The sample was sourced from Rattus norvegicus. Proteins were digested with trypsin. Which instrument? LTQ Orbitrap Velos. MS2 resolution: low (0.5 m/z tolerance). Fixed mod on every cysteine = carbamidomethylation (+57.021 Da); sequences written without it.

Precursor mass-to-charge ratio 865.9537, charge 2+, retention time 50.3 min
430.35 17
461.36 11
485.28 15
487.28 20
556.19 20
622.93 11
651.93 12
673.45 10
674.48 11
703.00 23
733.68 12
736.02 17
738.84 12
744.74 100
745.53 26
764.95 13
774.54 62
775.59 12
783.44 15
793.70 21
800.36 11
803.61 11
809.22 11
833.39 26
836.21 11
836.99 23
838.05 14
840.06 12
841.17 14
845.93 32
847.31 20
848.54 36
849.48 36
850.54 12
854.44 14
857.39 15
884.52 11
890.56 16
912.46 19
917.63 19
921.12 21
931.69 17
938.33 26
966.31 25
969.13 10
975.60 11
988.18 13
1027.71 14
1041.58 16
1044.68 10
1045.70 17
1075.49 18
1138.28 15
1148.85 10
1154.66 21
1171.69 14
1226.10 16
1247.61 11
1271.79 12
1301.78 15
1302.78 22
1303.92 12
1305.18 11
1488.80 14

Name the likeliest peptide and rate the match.
NEWGSLLEELVKEGK, near certain, 99%

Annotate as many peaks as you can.
430.35 b3, 461.36 y4, 487.28 b4, 673.45 y6, 744.74 y13++, 783.44 b7-NH3, 800.36 b7 or y14-H2O++, 809.22 y14++, 857.39 precursor-H2O++, 912.46 b8-NH3, 931.69 y8, 1027.71 y9-NH3, 1041.58 b9-NH3, 1044.68 y9, 1154.66 b10-NH3, 1171.69 b10, 1301.78 y12

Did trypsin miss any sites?
missed=1; after K12.

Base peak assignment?
m/z 744.74 is identified as y13++, representing the last 13 residues (WGSLLEELVKEGK), charge 2+.

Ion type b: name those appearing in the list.
b3, b4 and b10.

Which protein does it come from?
ATP-dependent 6-phosphofructokinase, liver type (Pfkl, P30835), residues 130 to 144.